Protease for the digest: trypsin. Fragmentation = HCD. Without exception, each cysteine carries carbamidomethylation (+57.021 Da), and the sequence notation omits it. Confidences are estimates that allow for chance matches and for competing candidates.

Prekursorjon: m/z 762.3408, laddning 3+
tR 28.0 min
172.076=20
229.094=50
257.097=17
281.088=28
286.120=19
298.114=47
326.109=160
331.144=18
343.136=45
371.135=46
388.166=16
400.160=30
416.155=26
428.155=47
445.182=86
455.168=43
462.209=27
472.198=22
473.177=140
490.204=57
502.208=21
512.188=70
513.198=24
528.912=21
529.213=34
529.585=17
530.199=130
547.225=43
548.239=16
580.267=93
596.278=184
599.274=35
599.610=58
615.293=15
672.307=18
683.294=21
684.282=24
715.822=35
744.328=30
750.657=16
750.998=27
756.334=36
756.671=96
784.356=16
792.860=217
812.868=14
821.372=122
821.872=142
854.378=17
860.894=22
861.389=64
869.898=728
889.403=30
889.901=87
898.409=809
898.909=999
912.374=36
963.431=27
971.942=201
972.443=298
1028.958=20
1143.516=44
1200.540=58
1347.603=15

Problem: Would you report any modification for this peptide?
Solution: Yes, the following: methylation on R15.

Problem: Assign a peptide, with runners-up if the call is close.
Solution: GGGGNFGPGPGSNFR(+14.02)GGSDGYGSGR
Assignment confidence: 99%
Could also be: none

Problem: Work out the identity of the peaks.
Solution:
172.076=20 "n/a"
229.094=50 "b4"
257.097=17 "n/a"
281.088=28 "n/a"
286.120=19 "n/a"
298.114=47 "n/a"
326.109=160 "b5-NH3"
331.144=18 "n/a"
343.136=45 "b5"
371.135=46 "n/a"
388.166=16 "n/a"
400.160=30 "n/a"
416.155=26 "n/a"
428.155=47 "n/a"
445.182=86 "n/a"
455.168=43 "n/a"
462.209=27 "a6"
472.198=22 "b6-H2O"
473.177=140 "b6-NH3"
490.204=57 "b6"
502.208=21 "n/a"
512.188=70 "n/a"
513.198=24 "n/a"
528.912=21 "n/a"
529.213=34 "b7-H2O"
529.585=17 "n/a"
530.199=130 "b7-NH3"
547.225=43 "b7"
548.239=16 "n/a"
580.267=93 "n/a"
596.278=184 "y6"
599.274=35 "n/a"
599.610=58 "n/a"
615.293=15 "n/a"
672.307=18 "y13²⁺"
683.294=21 "b9-H2O"
684.282=24 "n/a"
715.822=35 "n/a"
744.328=30 "n/a"
750.657=16 "n/a"
750.998=27 "n/a"
756.334=36 "parent-H2O³⁺"
756.671=96 "parent-NH3³⁺"
784.356=16 "n/a"
792.860=217 "y16²⁺"
812.868=14 "n/a"
821.372=122 "y17²⁺"
821.872=142 "y17²⁺ M+1"
854.378=17 "n/a"
860.894=22 "y18-H2O²⁺"
861.389=64 "y18-NH3²⁺"
869.898=728 "y18²⁺"
889.403=30 "y19-H2O²⁺"
889.901=87 "y19-NH3²⁺"
898.409=809 "y19²⁺"
898.909=999 "y19²⁺ M+1"
912.374=36 "y10"
963.431=27 "y20-NH3²⁺"
971.942=201 "y20²⁺"
972.443=298 "y20²⁺ M+1"
1028.958=20 "y21²⁺"
1143.516=44 "n/a"
1200.540=58 "n/a"
1347.603=15 "n/a"